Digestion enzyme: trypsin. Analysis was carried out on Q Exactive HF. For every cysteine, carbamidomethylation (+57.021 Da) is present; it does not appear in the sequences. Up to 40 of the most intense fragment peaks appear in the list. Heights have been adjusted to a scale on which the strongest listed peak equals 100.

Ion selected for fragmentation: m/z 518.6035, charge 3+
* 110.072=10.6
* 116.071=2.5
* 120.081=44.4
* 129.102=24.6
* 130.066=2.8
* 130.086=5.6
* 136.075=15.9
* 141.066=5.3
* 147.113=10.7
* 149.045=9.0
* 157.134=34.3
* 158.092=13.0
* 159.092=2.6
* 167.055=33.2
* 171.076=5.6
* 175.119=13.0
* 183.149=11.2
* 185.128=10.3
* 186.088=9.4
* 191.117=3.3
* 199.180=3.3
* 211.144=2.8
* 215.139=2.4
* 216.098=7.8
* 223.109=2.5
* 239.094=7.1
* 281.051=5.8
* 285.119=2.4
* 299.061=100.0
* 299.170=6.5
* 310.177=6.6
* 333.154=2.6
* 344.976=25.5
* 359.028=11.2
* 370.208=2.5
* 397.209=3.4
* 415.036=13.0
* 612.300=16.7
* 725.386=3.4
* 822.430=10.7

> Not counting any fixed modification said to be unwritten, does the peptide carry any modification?
No, none to report.

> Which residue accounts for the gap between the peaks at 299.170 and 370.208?
Delta = 71.038; match: alanine (A) (residue mass 71.037).

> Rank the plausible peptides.
AINAFTNPLTNSYK - confident

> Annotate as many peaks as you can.
| m/z | ion |
|---|---|
| 120.081 | imm F |
| 129.102 | y1-H2O |
| 130.086 | y1-NH3 |
| 136.075 | imm Y |
| 147.113 | y1 |
| 157.134 | a2 |
| 185.128 | b2 |
| 299.170 | b3 |
| 310.177 | y2 |
| 333.154 | int NAF |
| 370.208 | b4 |
| 397.209 | y3 |
| 612.300 | y5 |
| 725.386 | y6 |
| 822.430 | y7 |

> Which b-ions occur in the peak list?
b2, b3 and b4.

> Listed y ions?
y1, y2, y3, y5, y6 and y7.

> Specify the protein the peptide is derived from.
Glutamine synthetase (SAMN04488557_1075, A0A1I7N2D0, Hyphomicrobium facile), residues 308 to 321 (shared; other genes: 1).

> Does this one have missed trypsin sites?
No missed sites.